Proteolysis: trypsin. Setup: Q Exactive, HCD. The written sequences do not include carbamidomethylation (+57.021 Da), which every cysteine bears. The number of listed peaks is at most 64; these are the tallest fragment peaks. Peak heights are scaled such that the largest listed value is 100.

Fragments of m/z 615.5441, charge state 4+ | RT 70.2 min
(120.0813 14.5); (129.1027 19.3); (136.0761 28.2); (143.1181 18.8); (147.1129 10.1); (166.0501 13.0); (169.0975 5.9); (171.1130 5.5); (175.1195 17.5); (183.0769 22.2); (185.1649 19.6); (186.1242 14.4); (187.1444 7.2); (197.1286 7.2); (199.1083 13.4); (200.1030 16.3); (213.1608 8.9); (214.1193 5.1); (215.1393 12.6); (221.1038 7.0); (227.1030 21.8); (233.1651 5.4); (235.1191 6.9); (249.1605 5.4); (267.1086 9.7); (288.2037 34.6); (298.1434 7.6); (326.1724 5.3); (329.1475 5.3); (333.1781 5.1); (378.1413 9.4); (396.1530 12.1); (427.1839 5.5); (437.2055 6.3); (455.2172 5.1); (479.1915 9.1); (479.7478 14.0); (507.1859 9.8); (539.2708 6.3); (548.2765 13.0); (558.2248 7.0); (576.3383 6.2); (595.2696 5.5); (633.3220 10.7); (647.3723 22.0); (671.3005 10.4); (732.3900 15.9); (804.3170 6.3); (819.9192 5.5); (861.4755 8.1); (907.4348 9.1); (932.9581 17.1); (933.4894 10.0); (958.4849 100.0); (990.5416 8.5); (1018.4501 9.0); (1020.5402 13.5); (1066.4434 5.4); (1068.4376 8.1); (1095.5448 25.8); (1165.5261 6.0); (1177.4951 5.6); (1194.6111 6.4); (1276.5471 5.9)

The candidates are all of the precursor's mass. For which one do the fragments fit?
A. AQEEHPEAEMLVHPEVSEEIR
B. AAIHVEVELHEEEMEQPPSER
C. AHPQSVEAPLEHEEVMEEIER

A; AQEEHPEAEMLVHPEVSEEIR. Per candidate, the matched b and y ions number 13 for A, 1 for B and 1 for C.

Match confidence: confident, 99%
Fragment ions: 175.1195 = y1, 288.2037 = y2, 633.3220 = y5, 732.3900 = y6, 958.4849 = y8, 479.7478 = y8++, 1095.5448 = y9, 548.2765 = y9++, 1194.6111 = y10, 819.9192 = y14++, 932.9581 = y16++, 200.1030 = b2, 329.1475 = b3, 539.2708 = y9-H2O++, 183.0769 = b2-NH3, 804.3170 = b7-NH3, 185.1649 = internal-LV-CO, 199.1083 = internal-PE-CO, 213.1608 = internal-LV, 227.1030 = internal-PE, 235.1191 = internal-HP, 267.1086 = internal-EH, 326.1724 = internal-PEV, 378.1413 = internal-EEH-H2O, 396.1530 = internal-EEH, 427.1839 = internal-PEAE, 558.2248 = internal-PEAEM